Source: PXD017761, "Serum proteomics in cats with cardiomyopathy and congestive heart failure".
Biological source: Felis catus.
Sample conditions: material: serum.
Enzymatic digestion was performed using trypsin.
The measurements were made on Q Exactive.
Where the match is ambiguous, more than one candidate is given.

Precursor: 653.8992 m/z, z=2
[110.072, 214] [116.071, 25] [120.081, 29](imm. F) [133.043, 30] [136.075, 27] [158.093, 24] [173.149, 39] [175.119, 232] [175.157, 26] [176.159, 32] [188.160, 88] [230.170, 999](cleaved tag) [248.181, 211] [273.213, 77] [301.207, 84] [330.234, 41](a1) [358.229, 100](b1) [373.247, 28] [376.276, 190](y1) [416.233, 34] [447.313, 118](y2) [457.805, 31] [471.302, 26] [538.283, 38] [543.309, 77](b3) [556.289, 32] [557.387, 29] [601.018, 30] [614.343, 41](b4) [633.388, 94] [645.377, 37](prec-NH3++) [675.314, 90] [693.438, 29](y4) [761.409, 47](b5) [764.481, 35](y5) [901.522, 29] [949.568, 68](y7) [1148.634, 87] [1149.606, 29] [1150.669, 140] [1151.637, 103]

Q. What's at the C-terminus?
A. K (lysine).

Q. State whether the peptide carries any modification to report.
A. Yes. Present: a TMT 6/10/11-plex tag on the N-terminus and a TMT 6/10/11-plex tag on K8.

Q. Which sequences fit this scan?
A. [TMT6plex]-QGQAFVAK[TMT6plex]
Match confidence: very strong, 99%

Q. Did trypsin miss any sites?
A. Missed sites: 0.

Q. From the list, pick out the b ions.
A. b1, b3, b4 and b5.